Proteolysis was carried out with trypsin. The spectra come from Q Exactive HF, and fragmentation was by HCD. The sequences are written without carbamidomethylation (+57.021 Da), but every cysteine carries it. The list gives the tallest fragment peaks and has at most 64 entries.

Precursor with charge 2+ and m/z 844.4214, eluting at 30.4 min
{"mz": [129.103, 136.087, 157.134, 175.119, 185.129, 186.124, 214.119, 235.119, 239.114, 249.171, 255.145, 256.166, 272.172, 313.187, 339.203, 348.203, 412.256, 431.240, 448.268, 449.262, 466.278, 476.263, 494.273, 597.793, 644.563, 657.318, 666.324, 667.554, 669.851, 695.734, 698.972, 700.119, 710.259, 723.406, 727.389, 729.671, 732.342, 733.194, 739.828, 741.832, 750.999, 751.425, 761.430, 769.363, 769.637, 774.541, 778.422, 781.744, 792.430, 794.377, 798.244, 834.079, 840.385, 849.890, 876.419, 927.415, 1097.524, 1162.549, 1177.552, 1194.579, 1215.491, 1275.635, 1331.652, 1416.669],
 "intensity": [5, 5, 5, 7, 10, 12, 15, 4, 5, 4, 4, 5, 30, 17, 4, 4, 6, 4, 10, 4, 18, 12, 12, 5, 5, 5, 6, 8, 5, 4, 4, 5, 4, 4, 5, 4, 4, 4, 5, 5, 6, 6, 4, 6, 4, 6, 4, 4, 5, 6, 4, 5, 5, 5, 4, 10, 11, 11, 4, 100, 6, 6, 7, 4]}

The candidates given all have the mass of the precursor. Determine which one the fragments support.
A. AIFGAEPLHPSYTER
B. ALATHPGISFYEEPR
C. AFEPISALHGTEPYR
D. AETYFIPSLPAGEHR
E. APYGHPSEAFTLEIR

Best fit: B
Count the b and y ions that match: 2 for A, 13 for B, 1 for C, 2 for D and 1 for E.

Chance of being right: 90%
Ions assigned: 157.13 -> a2, 175.12 -> y1, 185.13 -> b2, 235.12 -> int. HP, 239.11 -> int. TH, 255.15 -> y2-NH3, 256.17 -> b3, 272.17 -> y2, 339.20 -> b4-H2O, 466.28 -> a5, 476.26 -> b5-H2O, 494.27 -> b5, 597.79 -> y10++, 657.32 -> y11-H2O++, 666.32 -> y11++, 761.43 -> b8, 840.39 -> y6, 927.42 -> y7, 1097.52 -> y9, 1177.55 -> y10-NH3, 1194.58 -> y10, 1416.67 -> b13